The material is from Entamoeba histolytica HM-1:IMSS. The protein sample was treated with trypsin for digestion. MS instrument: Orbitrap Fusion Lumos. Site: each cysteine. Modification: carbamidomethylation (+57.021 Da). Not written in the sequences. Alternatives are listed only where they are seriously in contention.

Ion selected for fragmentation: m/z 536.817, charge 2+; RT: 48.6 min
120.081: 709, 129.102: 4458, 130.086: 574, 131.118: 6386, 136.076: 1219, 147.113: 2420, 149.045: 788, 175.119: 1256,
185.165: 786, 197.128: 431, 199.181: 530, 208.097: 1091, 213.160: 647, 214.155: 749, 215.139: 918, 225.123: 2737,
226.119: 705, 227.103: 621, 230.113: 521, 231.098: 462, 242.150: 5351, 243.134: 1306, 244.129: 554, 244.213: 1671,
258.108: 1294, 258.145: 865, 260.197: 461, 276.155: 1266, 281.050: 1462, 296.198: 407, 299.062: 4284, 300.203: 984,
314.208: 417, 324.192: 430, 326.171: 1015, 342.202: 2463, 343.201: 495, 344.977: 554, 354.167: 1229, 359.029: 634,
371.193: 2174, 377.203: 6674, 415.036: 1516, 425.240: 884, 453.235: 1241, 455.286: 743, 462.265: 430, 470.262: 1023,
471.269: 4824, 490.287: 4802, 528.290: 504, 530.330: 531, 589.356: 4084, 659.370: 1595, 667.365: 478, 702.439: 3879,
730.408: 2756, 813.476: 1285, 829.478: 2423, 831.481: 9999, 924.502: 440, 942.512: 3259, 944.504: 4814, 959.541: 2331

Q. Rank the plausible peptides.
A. IQEIVITEK, 99%

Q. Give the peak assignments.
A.
y1-H2O: 129.102
y1-NH3: 130.086
y1: 147.113
internal IV-CO: 185.165
internal IT-H2O: 197.128
internal IV: 213.160
a2: 214.155
internal IT: 215.139
b2-NH3: 225.123
internal QE-CO: 230.113
internal TE: 231.098
b2: 242.150
internal EI: 243.134
internal QE: 258.108
y2-H2O: 258.145
y2: 276.155
internal VIT-H2O: 296.198
internal VIT: 314.208
internal EIV-H2O: 324.192
internal EIV: 342.202
a3: 343.201
b3-NH3: 354.167
b3: 371.193
y3: 377.203
internal EIVI: 455.286
internal QEIV: 470.262
y8-H2O++: 471.269
y4: 490.287
y5: 589.356
y6: 702.439
y7-H2O: 813.476
y7: 831.481
y8-NH3: 942.512
y8: 959.541

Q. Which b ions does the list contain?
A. b2 and b3.

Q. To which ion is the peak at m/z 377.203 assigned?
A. That's y3 at m/z 377.203, in other words the last 3 residues (TEK), charge 1+.

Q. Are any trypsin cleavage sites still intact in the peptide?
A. No missed sites.